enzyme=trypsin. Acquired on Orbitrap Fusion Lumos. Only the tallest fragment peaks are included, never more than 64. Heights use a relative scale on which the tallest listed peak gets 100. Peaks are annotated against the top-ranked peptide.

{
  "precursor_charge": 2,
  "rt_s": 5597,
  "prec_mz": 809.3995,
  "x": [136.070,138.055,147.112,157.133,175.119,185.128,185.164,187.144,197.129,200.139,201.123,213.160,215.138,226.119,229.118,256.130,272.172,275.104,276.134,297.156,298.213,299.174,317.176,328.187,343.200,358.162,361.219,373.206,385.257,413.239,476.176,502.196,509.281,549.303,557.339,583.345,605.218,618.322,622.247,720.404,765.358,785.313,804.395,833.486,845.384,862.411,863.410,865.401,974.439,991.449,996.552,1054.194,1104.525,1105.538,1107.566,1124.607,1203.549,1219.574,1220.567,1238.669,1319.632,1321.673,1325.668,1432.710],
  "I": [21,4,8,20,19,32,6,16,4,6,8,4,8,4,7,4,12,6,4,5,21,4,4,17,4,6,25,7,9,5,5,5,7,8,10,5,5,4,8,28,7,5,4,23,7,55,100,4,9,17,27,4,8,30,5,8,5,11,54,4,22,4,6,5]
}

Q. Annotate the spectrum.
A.
ion	m/z
y1	175.119
y2	272.172
y3	385.257
y5	557.339
y6	720.404
y7	833.486
y8	996.552
y9	1124.607
y10	1238.669
y11	1325.668
b5	622.247
b6	785.313
b2-H2O	275.104
b4-H2O	476.176
b5-NH3	605.218

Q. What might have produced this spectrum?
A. [+42.0106]-SYSNQYIYATLPR
How sure: 0.99
Further peaks fit a co-eluting peptide: AILVDLEPGTMDSVR, 2+, precursor 808.42. Ions: b2 185.128, b3 298.213, y3 361.219, y7 765.358, y8 862.411, y9 991.449